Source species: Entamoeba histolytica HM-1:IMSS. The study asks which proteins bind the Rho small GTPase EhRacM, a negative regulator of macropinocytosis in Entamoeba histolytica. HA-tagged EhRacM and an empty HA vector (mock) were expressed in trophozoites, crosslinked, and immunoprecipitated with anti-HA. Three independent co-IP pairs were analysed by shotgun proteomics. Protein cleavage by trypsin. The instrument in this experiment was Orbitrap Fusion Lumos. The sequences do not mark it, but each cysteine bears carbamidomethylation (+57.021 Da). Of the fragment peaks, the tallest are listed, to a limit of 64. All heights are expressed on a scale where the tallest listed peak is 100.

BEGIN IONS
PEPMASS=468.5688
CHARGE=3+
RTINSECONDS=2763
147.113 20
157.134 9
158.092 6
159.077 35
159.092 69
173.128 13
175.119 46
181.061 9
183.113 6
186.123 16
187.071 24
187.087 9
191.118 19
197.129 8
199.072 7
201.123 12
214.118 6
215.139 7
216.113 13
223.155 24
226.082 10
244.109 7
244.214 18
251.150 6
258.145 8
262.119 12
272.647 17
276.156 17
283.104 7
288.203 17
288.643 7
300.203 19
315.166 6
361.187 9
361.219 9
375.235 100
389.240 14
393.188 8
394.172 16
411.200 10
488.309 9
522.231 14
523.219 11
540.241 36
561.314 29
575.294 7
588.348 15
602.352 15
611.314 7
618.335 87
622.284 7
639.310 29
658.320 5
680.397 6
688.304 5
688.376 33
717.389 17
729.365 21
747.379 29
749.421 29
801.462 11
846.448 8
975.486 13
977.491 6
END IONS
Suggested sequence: ENGKEVEGWSIR, probability 99%
Theoretical neutral mass: 1402.6841 Da; Error: +0.3 ppm; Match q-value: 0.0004; Neutral mass: 1402.685 Da; Order not shown by the fragments: E1-K4
What each peak is: 375.235 is y3; 618.335 is y5; 159.092 is imm(W); 175.119 is y1; 540.241 is b5-H2O; 159.077 is internal EG-CO; 747.379 is y6; 639.310 is b6-H2O; 561.314 is y4; 187.071 is internal EG; 729.365 is y6-H2O; 272.647 is y4-NH3(2+); 288.203 is y2; 186.123 is internal GK; 173.128 is internal SI-CO; 216.113 is internal GW-CO; 975.486 is y8; 201.123 is internal SI; 226.082 is b2-H2O; 411.200 is b4-H2O; 846.448 is y7; 258.145 is internal KE; 283.104 is b3-H2O; 244.109 is internal GW; 183.113 is internal SI-H2O; 315.166 is internal GKE; 158.092 is y1-NH3